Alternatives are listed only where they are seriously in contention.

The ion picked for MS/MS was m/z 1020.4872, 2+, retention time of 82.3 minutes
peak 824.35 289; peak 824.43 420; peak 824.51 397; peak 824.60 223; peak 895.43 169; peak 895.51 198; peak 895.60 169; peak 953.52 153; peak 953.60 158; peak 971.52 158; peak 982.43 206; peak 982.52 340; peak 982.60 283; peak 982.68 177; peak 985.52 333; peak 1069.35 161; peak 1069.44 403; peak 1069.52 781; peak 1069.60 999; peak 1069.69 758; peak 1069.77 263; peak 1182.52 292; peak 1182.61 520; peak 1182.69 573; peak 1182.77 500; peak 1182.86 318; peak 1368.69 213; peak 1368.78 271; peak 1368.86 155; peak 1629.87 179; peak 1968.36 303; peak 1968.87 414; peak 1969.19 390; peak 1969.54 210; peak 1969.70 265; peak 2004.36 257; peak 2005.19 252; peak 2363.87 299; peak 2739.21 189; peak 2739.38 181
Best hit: APLESSSWLSSASFQDTAR
Reliability: 90%
Mass error: +0.1 ppm
Intensity explained: 29%
Source protein: DNA-directed RNA polymerase subunit beta' (rpoC, Q6MRX5)
Protein positions: 1186-1204
What each peak is:
m/z 824.43: y7
m/z 895.51: y8
m/z 953.60: b9-18
m/z 971.52: b9
m/z 982.52: y9
m/z 1069.60: y10
m/z 1182.69: y11
m/z 1368.78: y12
m/z 1629.87: y15
m/z 1968.87: y18

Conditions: The study's record names Mycoplasmoides genitalium G37 and Mycoplasma mycoides subsp. capri str. GM12. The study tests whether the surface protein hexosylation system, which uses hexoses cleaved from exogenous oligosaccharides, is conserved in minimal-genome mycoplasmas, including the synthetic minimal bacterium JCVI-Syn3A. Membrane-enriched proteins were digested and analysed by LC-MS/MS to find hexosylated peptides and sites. Stationary-phase cells grown in SP4 with maltose, PBS-washed, osmotically lysed, membranes pelleted at 36,000 x g; Rapigest, reduction/alkylation, trypsin/Lys-C digest, C18 cleanup; nanoLC C18 on Orbitrap Velos Pro, top-18 CID DDA. Experimental condition: strain: JCVI-Syn3A; material: membrane-enriched cell fraction; genotype: synthetic minimal genome; medium: SP4 medium with 3 mg/mL maltose; time: stationary phase; extract: trypsin/Lys-C digest, C18 cleanup. Enzyme: trypsin. For these measurements the instrument was LTQ Orbitrap Velos Pro. Expect fragment mass errors of up to 0.5 m/z.